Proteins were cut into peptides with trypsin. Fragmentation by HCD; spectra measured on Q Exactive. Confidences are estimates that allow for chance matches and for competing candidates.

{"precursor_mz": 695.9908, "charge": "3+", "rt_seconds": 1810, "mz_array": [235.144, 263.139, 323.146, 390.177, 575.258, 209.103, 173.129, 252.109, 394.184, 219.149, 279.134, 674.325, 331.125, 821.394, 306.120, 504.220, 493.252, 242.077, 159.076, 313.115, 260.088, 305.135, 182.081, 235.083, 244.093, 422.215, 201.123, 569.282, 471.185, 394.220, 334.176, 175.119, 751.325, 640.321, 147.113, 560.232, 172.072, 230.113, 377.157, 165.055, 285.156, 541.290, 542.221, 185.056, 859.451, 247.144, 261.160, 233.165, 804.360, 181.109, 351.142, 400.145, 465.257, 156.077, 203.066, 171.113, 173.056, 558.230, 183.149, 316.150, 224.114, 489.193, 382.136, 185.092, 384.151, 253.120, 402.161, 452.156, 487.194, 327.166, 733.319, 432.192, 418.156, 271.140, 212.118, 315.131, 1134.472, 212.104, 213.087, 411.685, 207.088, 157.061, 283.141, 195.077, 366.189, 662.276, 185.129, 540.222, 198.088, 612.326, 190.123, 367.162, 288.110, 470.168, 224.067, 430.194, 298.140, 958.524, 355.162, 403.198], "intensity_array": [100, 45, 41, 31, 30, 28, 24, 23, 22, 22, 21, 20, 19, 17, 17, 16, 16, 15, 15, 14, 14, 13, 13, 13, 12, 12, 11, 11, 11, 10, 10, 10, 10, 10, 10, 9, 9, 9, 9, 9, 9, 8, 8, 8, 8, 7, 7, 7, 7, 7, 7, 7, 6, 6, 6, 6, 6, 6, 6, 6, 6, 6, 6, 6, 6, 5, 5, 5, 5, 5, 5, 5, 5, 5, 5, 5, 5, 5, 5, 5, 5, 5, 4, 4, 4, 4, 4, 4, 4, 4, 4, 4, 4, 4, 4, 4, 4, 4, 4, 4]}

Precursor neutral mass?
2084.951 Da, i.e. (m/z − 1.00728) × 3.

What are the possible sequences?
YVASGDSAAAGDSLFVANHAY (confidence 0.99)

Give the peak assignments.
y1 at 182.081, int(SAA-18) at 212.104, int(SAA) at 230.113, a2 at 235.144, int(SGD-18) at 242.077, int(AGD) at 244.093, y2 at 253.120, int(SGD) at 260.088, b2 at 263.139, int(AAAG) at 271.140, int(VAN) at 285.156, int(DSL-18) at 298.140, int(AAGD) at 315.131, int(DSL) at 316.150, int(ANH) at 323.146, int(ASGD) at 331.125, b3 at 334.176, y3 at 390.177, int(ANHA) at 394.184, b4-18 at 403.198, int(VANH) at 422.215, y4-17 at 487.194, y4 at 504.220, y5-17 at 558.230, y5 at 575.258, b7-18 at 662.276, y6 at 674.325, b8-18 at 733.319, b8 at 751.325, b9-18 at 804.360, y7 at 821.394, b13-18 at 1134.472

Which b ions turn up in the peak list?
b2, b3 and b8.

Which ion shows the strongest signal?
It is a2 at m/z 235.144: the first 2 residues (YV), charge 1+, minus CO.

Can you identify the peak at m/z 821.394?
m/z 821.394 = y7; the last 7 residues (FVANHAY), charge 1+.

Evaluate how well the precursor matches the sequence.
The calculated value is m/z 695.9886, and the resulting error is +3.2 ppm.